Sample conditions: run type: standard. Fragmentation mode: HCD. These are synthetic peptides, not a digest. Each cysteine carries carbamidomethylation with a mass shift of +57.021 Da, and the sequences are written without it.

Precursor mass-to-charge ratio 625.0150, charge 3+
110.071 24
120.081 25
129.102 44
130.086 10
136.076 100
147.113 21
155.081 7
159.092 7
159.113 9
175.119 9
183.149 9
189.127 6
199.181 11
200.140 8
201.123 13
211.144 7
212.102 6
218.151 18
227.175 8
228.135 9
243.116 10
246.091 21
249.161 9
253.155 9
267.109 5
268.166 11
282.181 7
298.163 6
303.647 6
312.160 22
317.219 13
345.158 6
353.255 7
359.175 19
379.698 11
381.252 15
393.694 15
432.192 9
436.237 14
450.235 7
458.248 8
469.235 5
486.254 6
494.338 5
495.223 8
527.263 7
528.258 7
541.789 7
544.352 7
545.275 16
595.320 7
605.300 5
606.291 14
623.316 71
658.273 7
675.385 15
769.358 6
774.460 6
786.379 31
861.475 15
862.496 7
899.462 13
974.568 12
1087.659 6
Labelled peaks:
Imm-H: 110.071
y1-H2O: 129.102
y1-NH3: 130.086
Imm-Y: 136.076
y1: 147.113
y3^2: 159.113
internal IL-CO: 199.181
y2-H2O: 200.140
y2-NH3: 201.123
y2: 218.151
internal IL: 227.175
internal NI: 228.135
internal MN: 246.091
internal EH: 267.109
b5-NH3^2: 303.647
b5^2: 312.160
y3: 317.219
internal VMN: 345.158
internal MNI: 359.175
b6^2: 393.694
internal SVMN: 432.192
b7^2: 450.235
b4-NH3: 469.235
b4: 486.254
internal DIEH: 495.223
b9-NH3^2: 541.789
y5: 544.352
a5: 595.320
b5-H2O: 605.300
b5-NH3: 606.291
b5: 623.316
y6: 675.385
b6-NH3: 769.358
y7: 774.460
b6: 786.379
y8: 861.475
b7: 899.462
y9: 974.568
y10: 1087.659
Assignment: KDIEHYILSVMNIVAK
Confidence: 99%
Modifications: none; Chemical formula: C85H141N21O24S; Precursor mass error: +2.8 ppm; Explained intensity: 73%; Order not fixed by the main ion series: K1-E4, N12-I13